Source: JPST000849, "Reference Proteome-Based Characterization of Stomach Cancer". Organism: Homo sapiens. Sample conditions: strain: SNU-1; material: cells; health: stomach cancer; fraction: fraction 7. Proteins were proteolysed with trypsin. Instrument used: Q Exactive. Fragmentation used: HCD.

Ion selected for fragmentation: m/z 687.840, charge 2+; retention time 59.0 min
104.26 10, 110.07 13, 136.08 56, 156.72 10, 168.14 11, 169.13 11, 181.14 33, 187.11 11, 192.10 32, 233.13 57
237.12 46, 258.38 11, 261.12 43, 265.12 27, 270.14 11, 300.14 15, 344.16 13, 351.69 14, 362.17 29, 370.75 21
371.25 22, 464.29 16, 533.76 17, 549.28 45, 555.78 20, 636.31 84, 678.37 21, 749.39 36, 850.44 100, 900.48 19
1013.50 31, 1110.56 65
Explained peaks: y4 (549.28) | y5 +S (636.31) | y6 +I (749.39) | y7 +T (850.44) | y8 +Y (1013.50) | y9 +P (1110.56) | y9^2+ (555.78) | b2 +YT (265.12) | b3 +P (362.17) | b3-H2O (344.16) | a2 (237.12) | int PY-CO (233.13) | int PY (261.12) | immonium Y (136.08)
What it could be:
  YTPYTISPYNR, almost certain
Modified residues: none
Elemental formula: C64H91N15O19
Theoretical neutral mass: 1373.6616 Da
Bonds covered: 6 of 10
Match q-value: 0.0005
Species: Homo sapiens
Measured neutral mass: 1373.665 Da